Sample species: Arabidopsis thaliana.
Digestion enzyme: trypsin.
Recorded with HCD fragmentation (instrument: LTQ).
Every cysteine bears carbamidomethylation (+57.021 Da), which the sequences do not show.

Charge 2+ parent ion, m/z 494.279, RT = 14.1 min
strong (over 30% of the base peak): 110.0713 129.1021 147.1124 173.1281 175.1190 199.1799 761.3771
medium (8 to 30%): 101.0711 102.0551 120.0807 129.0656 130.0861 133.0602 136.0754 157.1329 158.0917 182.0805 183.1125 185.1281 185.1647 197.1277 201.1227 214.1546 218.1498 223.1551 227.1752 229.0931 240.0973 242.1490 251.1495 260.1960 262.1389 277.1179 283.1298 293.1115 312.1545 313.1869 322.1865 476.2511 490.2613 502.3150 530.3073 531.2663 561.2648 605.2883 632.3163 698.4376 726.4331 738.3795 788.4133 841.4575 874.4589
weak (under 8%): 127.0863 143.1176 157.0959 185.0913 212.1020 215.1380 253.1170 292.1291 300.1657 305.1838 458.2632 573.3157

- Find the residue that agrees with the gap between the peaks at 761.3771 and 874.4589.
  Measured gap 113.0818 versus residue mass 113.0841: a match to leucine or isoleucine (L/I).

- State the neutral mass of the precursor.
  986.543 Da, obtained as 2 × (m/z − 1.00728).

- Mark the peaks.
  y1 +K at 147.1124; y3 +AS at 305.1838; y5 +AN at 490.2613; y6 +D at 605.2883; y8 +GV at 761.3771; y9 +I at 874.4589; b2 +II at 227.1752; y1-H2O at 129.1021; y1-NH3 at 130.0861; a2 at 199.1799

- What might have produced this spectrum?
  IIGVDANASK
Assignment confidence: high